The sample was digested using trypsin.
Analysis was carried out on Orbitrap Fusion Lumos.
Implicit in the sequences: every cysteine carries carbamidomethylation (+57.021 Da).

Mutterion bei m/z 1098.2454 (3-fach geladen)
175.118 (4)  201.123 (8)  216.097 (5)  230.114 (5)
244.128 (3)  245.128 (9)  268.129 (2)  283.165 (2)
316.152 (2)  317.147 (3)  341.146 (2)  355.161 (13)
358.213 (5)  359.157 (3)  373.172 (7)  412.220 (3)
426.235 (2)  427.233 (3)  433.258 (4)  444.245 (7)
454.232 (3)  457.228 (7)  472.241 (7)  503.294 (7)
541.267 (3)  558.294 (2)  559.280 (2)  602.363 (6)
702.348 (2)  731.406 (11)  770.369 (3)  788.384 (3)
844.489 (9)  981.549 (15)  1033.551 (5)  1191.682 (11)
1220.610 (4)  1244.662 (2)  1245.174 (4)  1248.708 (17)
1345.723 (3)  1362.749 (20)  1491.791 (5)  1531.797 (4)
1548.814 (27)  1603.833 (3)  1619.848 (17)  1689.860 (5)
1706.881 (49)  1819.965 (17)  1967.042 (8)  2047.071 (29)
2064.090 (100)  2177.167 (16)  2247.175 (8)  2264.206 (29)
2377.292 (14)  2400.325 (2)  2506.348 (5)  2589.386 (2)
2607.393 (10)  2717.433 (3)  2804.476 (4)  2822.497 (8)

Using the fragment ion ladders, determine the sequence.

The precursor has m/z 1098.2454 and charge 3+, which gives a neutral mass of 3291.714 Da.

Reading from the C-terminal end, the y series starts at water plus a proton (19.018):
y1 175.118: +156.100 = R
y 503.294: +328.176 = an unassigned stretch
y 602.363: +99.069 = V
y 731.406: +129.043 = E
y 844.489: +113.083 = L/I
y 981.549: +137.060 = H
y 1191.682: +210.133 = maybe L/I + P; order not shown
y 1248.708: +57.026 = G
y 1362.749: +114.041 = N
y 1491.791: +129.042 = E
y 1548.814: +57.023 = G
y 1619.848: +71.034 = A
y 1706.881: +87.033 = S
y 1819.965: +113.084 = L/I
y 1967.042: +147.077 = F
y 2064.090: +97.048 = P
y 2177.167: +113.077 = L/I
y 2264.206: +87.039 = S
y 2377.292: +113.086 = L/I
The whole peptide (MH+) lies 915.43 above the last y ion, matching an unassigned stretch

The b-ion series, read from the N-terminus, with a start of 1.007 (one proton):
b 316.152: +315.145 = an unassigned stretch
b 373.172: +57.020 = G
b 472.241: +99.069 = V
b 788.384: +316.143 = maybe C(+57.02) + R; order not shown

From b 788.384, y 2377.292 and the neutral mass: 128.05 = Q

Sequence with mass gaps: {315.145}GV{316.143}QLSLPFLSAGENG{210.133}HLEV{328.176}R. Read L as L or I.

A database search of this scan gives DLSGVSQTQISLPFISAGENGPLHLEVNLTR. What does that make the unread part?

DLS accounts for the 315.145 gap (calc. 315.143).
SQT accounts for the 316.143 gap (calc. 316.138).
PL accounts for the 210.133 gap (calc. 210.137).
NLT accounts for the 328.176 gap (calc. 328.175).
Whole peptide: calculated 3291.710 Da, measured 3291.714.

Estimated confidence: 0.99
Assignments: 2064.090 y19, 1706.881 y16, 2047.071 y19-NH3, 2264.206 y21, 1548.814 y14, 1362.749 y12, 1619.848 y15, 1248.708 y11, 1819.965 y17, 2177.167 y20, 981.549 y8, 2377.292 y22, 355.161 b4-H2O, 1191.682 y10, 731.406 y6, 844.489 y7, 245.128 internal-PF, 201.123 a2, 2247.175 y21-NH3, 1967.042 y18, 373.172 b4, 472.241 b5, 503.294 y4, 444.245 a5, 602.363 y5, 230.114 internal-QT, 1689.860 y16-NH3, 1491.791 y13, 358.213 internal-LPF, 216.097 internal-SQ, 1245.174 y23-NH3++ 13C, 2804.476 y26-NH3, 1531.797 y14-NH3, 175.118 y1, 2717.433 y25-NH3, 541.267 b6-H2O, 317.147 internal-SQT, 244.128 internal-SGV, 788.384 b8, 770.369 b8-H2O, 454.232 b5-H2O, 1345.723 y12-NH3, 2589.386 y24-NH3, 1244.662 y23-NH3++, 316.152 b3